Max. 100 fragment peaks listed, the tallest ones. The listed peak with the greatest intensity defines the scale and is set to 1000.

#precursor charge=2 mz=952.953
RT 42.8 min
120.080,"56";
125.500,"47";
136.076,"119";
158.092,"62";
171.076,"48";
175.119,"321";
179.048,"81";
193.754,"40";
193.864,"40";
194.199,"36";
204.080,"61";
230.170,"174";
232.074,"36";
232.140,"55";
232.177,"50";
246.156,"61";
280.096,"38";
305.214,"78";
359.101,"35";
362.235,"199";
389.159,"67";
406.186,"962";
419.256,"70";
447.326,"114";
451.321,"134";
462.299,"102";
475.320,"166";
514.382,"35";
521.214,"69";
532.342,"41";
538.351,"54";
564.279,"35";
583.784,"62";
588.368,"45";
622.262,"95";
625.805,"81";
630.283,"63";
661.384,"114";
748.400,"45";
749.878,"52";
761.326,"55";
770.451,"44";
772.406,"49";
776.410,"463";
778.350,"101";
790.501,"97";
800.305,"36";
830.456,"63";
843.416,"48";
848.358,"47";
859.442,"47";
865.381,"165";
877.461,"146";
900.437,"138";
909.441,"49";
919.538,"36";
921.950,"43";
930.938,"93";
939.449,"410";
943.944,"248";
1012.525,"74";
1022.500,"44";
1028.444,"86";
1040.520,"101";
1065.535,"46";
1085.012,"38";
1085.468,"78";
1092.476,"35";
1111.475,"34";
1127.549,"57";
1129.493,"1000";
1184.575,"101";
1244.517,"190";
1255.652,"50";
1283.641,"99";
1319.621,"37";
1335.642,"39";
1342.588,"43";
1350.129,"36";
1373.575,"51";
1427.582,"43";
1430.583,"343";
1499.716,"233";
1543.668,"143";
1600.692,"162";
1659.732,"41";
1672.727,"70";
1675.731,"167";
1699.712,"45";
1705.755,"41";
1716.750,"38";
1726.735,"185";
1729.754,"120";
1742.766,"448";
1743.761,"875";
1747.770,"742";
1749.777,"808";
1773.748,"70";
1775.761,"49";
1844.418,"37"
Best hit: (+304.21)-GLGEDTYSGVTDC(+57.02)AR (prob. 99%)
Mods: a TMTpro tag on the N-terminus and carbamidomethylation on C13 | Elemental formula: C72[13C]7H126N20[15N]2O30S | Calculated mass: 1903.8906 Da | Cleavages seen: 14 of 14 | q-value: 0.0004 | Protein match: Mitochondrial glutamate carrier 2 (Slc25a18, Q9DB41) | Residues: 260-274 | Species: Mus musculus | Measured neutral mass: 1903.891 Da | Residues whose order the peaks leave open: none
Marked peaks: y1 at 175.12, y2 at 246.16, y3 at 406.19, y4 at 521.21, y5 at 622.26, y7 at 778.35, y8 at 865.38, y9 at 1028.44, y10 at 1129.49, y11 at 1244.52, y12 at 1373.58, y13 at 1430.58, y14 at 1543.67, b1 at 362.24, b2 at 475.32, b3 at 532.34, b4 at 661.38, b5 at 776.41, b6 at 877.46, b7 at 1040.52, b8 at 1127.55, b9 at 1184.58, b10 at 1283.64, b12 at 1499.72, y1-NH3 at 158.09, y3-NH3 at 389.16, y7-NH3 at 761.33, y8-NH3 at 848.36, y10-H2O at 1111.48, b6-H2O at 859.44, a2 at 447.33, a7 at 1012.53, a10 at 1255.65, precursor-H2O^2 at 943.94, int. C(+57.02)A-CO at 204.08, int. C(+57.02)A at 232.07, Y immonium at 136.08, whole tag at 305.21

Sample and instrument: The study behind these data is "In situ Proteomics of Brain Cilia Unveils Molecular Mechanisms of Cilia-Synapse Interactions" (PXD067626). The biological material was derived from Mus musculus. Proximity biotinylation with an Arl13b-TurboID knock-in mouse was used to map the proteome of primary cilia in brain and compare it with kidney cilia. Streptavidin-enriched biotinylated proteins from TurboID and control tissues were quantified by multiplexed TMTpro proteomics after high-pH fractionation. The sample: extract: streptavidin-enriched biotinylated proteins; fraction: fraction 1. Digestion was done with trypsin. The fragmentation method was HCD.